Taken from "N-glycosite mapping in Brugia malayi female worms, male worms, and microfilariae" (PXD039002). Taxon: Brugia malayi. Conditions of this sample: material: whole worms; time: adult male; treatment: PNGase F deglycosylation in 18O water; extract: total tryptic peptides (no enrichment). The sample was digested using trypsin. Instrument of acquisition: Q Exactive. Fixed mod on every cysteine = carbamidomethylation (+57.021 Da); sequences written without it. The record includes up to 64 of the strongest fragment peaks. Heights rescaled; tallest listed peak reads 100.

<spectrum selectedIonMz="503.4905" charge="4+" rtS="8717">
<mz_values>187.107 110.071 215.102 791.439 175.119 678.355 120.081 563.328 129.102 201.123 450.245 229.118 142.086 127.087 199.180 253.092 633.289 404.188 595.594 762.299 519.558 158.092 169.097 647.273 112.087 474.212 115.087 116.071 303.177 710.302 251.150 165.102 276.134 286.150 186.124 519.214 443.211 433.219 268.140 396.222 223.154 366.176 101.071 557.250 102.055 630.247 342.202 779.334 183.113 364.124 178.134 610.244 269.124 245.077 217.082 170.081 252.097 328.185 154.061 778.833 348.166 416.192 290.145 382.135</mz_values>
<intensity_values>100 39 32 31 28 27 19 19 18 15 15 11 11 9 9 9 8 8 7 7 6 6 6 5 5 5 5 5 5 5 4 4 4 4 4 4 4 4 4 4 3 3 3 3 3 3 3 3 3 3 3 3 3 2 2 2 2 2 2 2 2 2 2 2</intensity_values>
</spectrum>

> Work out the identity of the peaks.
110.071 (imm(H)) | 175.119 (y1) | 199.180 (a2) | 633.289 (y16+++) | 404.188 (y3) | 595.594 (y15+++) | 762.299 (y6) | 519.558 (y13+++) | 158.092 (y1-NH3) | 647.273 (y5) | 112.087 (imm(R-NH3)) | 474.212 (y8++) | 710.302 (y12++) | 519.214 (y4) | 366.176 (DLH internal) | 101.071 (imm(Q)) | 557.250 (y14+++) | 102.055 (imm(E)) | 630.247 (y5-NH3) | 342.202 (b3) | 779.334 (y13++ iso1) | 364.124 (HDE-H2O internal) | 778.833 (y13++) | 290.145 (y2) | 382.135 (HDE internal)

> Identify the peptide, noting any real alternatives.
* IIDLHDEIN[+0.9840]GKDQDNDR: 0.95

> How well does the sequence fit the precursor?
Error in ppm: +1.9 (calculated m/z 503.4895).

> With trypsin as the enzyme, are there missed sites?
1 found, after K11.

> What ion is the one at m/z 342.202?
m/z 342.202 corresponds to b3, i.e. the first 3 residues (IID), charge 1+.

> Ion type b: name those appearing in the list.
b3.